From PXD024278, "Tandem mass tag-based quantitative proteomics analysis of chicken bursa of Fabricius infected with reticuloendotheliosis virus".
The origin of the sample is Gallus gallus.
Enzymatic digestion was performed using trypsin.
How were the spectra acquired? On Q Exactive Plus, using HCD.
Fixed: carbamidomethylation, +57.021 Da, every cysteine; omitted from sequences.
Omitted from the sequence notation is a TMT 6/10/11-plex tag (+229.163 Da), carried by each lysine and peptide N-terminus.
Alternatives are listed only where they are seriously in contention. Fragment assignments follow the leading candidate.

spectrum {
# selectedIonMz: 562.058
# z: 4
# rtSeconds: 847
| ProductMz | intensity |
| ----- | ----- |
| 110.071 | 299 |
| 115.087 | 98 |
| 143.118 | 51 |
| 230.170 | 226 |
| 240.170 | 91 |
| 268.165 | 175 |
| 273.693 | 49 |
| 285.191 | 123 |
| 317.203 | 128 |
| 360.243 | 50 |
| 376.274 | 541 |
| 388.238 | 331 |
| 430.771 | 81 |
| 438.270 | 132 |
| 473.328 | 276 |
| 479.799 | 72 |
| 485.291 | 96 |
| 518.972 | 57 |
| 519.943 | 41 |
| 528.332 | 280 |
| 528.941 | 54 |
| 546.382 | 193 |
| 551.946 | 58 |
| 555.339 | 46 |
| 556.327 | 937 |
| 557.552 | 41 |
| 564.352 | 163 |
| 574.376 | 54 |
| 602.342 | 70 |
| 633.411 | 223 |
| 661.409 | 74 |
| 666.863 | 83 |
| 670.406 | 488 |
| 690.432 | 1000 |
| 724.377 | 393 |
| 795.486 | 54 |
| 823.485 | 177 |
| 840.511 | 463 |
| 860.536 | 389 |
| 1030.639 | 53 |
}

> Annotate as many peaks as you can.
imm H 110.071, cleaved tag 230.170, y(1) 376.274, y(2) 473.328, b(4)++ 479.799, b(9)+++ 528.941, prec-H2O++++ 557.552, y(3) 574.376, b(6)++ 602.342, y(4) 661.409, b(7)++ 666.863, b(8)++ 724.377

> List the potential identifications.
IKEEMNEDHSTPK, confident